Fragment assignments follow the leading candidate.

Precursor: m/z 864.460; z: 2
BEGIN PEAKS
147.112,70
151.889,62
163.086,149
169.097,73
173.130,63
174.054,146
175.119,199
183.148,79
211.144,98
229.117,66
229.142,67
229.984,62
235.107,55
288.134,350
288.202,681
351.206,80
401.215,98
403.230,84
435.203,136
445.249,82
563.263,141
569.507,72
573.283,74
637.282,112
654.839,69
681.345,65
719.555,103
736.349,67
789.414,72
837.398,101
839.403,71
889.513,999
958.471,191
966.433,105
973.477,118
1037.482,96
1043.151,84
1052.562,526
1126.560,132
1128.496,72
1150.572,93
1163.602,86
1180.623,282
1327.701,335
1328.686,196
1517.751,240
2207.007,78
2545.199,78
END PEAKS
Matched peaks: y7+ at 889.513 | y2+ at 288.202 | y8+ at 1052.562 | int(PW(kyn)) at 288.134 | y10+ at 1327.701 | y9+ at 1180.623 | y11+ at 1517.751 | y1+ at 175.119 | int(PW(kyn)FQ) at 563.263 | int(PW(kyn)F) at 435.203 | b2+ at 211.144 | b3+ at 401.215 | y9-NH3+ at 1163.602 | y3+ at 403.230 | a2+ at 183.148 | b6+ at 839.403 | int(DI) at 229.117
Peptide: IPW(kyn)FQYPIIYDIR (confidence 90%)
Mods: oxidation to kynurenine on W3; Elemental formula: C86H122N18O20; Backbone bonds with an ion: 8 of 12; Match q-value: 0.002; Measured neutral mass: 1726.905 Da; Order not fixed by the main ion series: I1-P2, P7-Y10

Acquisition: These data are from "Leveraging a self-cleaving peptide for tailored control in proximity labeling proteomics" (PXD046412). The sample originates from Homo sapiens. Sample conditions: material: cells; extract: streptavidin pull-down of biotinylated proteins. The enzyme used for digestion was trypsin. The instrument used was Q Exactive HF. Multiply charged fragments may be listed at their singly charged m/z, since the data were charge-deconvoluted.